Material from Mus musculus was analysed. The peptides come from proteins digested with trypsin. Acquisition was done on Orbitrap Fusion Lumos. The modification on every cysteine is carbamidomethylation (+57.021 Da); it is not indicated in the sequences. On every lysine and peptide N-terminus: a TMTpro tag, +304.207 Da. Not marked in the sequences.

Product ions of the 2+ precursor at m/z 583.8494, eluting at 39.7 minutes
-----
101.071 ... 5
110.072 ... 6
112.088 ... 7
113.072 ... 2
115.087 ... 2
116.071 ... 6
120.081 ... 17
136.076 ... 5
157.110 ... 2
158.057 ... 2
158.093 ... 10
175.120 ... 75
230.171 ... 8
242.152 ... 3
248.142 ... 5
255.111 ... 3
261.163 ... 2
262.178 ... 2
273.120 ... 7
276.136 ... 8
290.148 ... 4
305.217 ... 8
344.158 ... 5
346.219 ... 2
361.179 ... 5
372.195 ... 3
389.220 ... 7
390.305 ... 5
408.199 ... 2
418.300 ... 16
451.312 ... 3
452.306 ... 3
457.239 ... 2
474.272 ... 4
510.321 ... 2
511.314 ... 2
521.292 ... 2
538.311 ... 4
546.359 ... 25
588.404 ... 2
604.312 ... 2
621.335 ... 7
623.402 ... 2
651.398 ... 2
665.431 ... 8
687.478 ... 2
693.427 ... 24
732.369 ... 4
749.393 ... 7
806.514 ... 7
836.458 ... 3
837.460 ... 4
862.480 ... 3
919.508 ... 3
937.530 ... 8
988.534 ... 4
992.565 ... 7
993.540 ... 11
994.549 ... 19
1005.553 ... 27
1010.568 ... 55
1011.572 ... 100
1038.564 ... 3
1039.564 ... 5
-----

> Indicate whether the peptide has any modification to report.
The answer is no.

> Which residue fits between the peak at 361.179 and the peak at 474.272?
The interval measures 113.093 and matches leucine or isoleucine (L/I), residue mass 113.084.

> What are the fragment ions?
175.120 y1, 546.359 b2, 693.427 b3, 120.081 F immonium, 418.300 b1, 158.093 y1-NH3, 276.136 internal-QF, 305.217 intact tag, 665.431 a3, 749.393 y6, 273.120 y2-NH3, 389.220 internal-QFI, 806.514 b4, 621.335 y5, 112.088 R-NH3 immonium, 992.565 b6, 390.305 a1, 344.158 y3-NH3, 248.142 internal-QF-CO, 361.179 y3, 101.071 Q immonium, 732.369 y6-NH3, 474.272 y4, 290.148 y2, 604.312 y5-NH3, 261.163 internal-FI, 157.110 y1-H2O, 457.239 y4-NH3

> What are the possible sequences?
1. LQFIADR [near certain, 99%]